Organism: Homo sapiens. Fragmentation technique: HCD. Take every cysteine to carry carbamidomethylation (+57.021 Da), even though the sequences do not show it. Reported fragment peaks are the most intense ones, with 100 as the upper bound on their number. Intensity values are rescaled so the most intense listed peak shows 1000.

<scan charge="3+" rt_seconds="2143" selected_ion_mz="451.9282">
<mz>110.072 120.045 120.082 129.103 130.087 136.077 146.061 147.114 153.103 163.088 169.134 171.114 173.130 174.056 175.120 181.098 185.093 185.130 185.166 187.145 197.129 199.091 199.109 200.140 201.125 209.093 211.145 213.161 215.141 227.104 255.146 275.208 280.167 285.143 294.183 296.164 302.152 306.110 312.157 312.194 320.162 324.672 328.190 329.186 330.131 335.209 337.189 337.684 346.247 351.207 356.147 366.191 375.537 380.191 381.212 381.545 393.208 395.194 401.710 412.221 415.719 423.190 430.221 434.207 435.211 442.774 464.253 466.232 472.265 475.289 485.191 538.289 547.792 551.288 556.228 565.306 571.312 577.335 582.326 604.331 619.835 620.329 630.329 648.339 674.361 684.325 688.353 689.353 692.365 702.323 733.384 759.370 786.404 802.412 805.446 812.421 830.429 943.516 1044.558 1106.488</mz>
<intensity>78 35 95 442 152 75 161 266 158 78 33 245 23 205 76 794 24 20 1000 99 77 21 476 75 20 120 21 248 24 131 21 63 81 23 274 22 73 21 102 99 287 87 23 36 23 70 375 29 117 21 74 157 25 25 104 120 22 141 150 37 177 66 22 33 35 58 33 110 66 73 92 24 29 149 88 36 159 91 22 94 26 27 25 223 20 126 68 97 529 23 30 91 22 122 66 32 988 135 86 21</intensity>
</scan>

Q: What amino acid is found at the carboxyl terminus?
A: Lysine (K)

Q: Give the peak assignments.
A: 147.114 y1 +K, 275.208 y2 +K, 346.247 y3 +A, 475.289 y4 +E, 604.331 y5 +E, 733.384 y6 +E, 830.429 y7 +P, 415.719 y7 2+, 943.516 y8 +I, 472.265 y8 2+, 1044.558 y9 +T, 571.312 y10 2+ +P, 381.212 y10 3+, 213.161 b2 +VL, 129.103 y1-H2O, 130.087 y1-NH3, 812.421 y7-H2O, 185.166 a2, 294.183 int. LPT-H2O, 312.194 int. LPT, 329.186 int. EAK, 330.131 int. EEA, 356.147 int. PEE, 485.191 int. PEEE, 538.289 int. PTIPE, 556.228 int. PEEEA, 684.325 int. PEEEAK, 381.545 y10 3+ M+1

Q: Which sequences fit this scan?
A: VLPTIPEEEAKK
Confidence: 0.99